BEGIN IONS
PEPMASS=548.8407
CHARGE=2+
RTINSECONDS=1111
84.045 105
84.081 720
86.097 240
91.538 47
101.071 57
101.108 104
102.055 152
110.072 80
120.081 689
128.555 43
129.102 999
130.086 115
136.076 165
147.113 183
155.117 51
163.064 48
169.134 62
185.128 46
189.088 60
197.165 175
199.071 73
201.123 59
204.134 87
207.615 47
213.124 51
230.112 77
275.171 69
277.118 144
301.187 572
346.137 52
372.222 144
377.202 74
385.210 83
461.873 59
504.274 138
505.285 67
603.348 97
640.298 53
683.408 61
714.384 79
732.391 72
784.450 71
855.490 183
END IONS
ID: KIAEAIVAPGK (99%)
Modifications: none
Chemical formula: C50H89N13O14
Calculated monoisotopic mass: 1095.6652 Da
Mass error: +1.5 ppm
Matched intensity: 57%
From protein: fructose-bisphosphate aldolase (LOC103518161, A0A3Q0JFN1)
Position in protein: 18-28
Organism: Diaphorina citri
Measured neutral mass: 1095.667 Da
Fragment assignments: 84.045 (Imm-E-H2O), 84.081 (Imm-K-NH3), 86.097 (Imm-L/I), 101.108 (a1+), 102.055 (Imm-E), 129.102 (y1-H2O+), 130.086 (y1-NH3+), 147.113 (y1+), 204.134 (y2+), 301.187 (y3+), 372.222 (y4+), 385.210 (IAEA internal), 784.450 (y8+), 855.490 (y9+)

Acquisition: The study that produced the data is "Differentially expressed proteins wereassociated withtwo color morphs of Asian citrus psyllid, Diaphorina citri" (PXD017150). The sample derives from Diaphorina citri. Proteins were proteolysed with trypsin. Acquisition was done on Q Exactive.